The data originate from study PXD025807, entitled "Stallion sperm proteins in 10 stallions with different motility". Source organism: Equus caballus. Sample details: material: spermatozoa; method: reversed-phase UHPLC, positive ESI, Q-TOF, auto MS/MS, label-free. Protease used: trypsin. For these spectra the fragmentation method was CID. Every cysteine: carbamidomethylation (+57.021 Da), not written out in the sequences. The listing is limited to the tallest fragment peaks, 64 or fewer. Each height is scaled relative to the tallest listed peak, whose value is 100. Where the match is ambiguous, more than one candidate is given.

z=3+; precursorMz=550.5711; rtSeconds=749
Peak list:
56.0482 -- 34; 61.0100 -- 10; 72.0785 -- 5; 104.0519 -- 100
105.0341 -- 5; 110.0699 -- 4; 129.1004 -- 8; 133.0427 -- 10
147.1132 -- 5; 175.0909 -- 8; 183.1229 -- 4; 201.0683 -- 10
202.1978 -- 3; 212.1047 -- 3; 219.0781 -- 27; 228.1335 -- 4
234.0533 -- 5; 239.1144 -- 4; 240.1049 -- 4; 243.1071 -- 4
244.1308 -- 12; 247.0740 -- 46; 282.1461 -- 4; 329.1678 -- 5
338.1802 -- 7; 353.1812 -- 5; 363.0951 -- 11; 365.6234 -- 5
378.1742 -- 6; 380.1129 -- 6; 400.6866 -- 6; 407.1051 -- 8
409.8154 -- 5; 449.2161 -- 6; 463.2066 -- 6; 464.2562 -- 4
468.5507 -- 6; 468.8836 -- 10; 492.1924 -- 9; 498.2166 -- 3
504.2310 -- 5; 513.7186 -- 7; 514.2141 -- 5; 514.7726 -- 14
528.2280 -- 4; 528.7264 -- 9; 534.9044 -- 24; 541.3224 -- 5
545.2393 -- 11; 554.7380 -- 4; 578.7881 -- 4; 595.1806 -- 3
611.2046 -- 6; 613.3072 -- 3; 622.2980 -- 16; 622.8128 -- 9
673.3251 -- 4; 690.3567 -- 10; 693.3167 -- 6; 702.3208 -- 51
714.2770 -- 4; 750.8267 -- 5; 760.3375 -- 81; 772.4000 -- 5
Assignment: MDCSETHVQLACAK
Estimated probability: 0.99
Mods: only the fixed ones; Monoisotopic mass: 1648.7007 Da; Mass error: -5.6 ppm; Cleavages seen: 7 of 13; Protein: LRRC37A/B like protein 1 C-terminal domain-containing protein (LOC100063851, A0A9L0T5T2); Location: 1846-1859; Organism: Equus caballus
Ions assigned: 72.0785 (imm(V)) | 104.0519 (imm(M)) | 110.0699 (imm(H)) | 129.1004 (y1-H2O) | 133.0427 (imm(C(cam))) | 147.1132 (y1) | 219.0781 (a2) | 228.1335 (int(VQ)) | 239.1144 (int(TH)) | 247.0740 (b2) | 338.1802 (int(THV)) | 363.0951 (int(DCS)) | 378.1742 (y3) | 407.1051 (b3) | 449.2161 (y4) | 468.5507 (y12+++) | 468.8836 (y12+++ 13C) | 578.7881 (y10++) | 613.3072 (y11-H2O++) | 622.2980 (y11++) | 673.3251 (y6-NH3) | 690.3567 (y6) | 693.3167 (y12-H2O++) | 702.3208 (y12++) | 750.8267 (y13-H2O++) | 772.4000 (y7-NH3)